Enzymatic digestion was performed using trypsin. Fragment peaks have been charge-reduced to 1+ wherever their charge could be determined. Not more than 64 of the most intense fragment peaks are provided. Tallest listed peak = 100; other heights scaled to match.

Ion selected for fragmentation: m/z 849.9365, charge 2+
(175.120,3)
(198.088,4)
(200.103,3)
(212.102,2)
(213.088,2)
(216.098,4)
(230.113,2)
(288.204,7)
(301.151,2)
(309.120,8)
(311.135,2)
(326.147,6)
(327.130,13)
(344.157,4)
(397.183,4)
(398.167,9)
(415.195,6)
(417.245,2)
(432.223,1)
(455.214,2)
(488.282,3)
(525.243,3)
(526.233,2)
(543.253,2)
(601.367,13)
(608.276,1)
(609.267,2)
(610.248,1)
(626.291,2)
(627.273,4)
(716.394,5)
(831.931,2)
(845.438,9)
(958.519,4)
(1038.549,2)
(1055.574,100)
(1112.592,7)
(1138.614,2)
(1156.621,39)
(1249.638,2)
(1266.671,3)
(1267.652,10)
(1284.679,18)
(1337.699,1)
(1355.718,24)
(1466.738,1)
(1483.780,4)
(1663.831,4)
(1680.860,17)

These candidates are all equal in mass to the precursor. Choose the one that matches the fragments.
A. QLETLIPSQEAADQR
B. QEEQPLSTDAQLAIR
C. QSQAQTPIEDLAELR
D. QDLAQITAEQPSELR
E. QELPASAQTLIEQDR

QSQAQTPIEDLAELR, labeled C. Matched b and y fragment ions: 1 for A, 2 for B, 17 for C, 3 for D and 1 for E.

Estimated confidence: 99%
Annotated peaks: 175.120 y1 | 198.088 b2-H2O | 200.103 int(QA) | 212.102 int(QT-H2O) | 216.098 b2 | 230.113 int(QT) | 288.204 y2 | 301.151 int(AQT) | 326.147 b3-H2O | 327.130 b3-NH3 | 344.157 b3 | 397.183 b4-H2O | 398.167 b4-NH3 | 415.195 b4 | 417.245 y3 | 455.214 int(PIED) | 488.282 y4 | 525.243 b5-H2O | 543.253 b5 | 601.367 y5 | 626.291 b6-H2O | 627.273 b6-NH3 | 716.394 y6 | 845.438 y7 | 958.519 y8 | 1038.549 y9-NH3 | 1055.574 y9 | 1138.614 y10-H2O | 1156.621 y10 | 1266.671 y11-H2O | 1267.652 y11-NH3 | 1284.679 y11 | 1337.699 y12-H2O | 1355.718 y12 | 1466.738 y13-NH3 | 1483.780 y13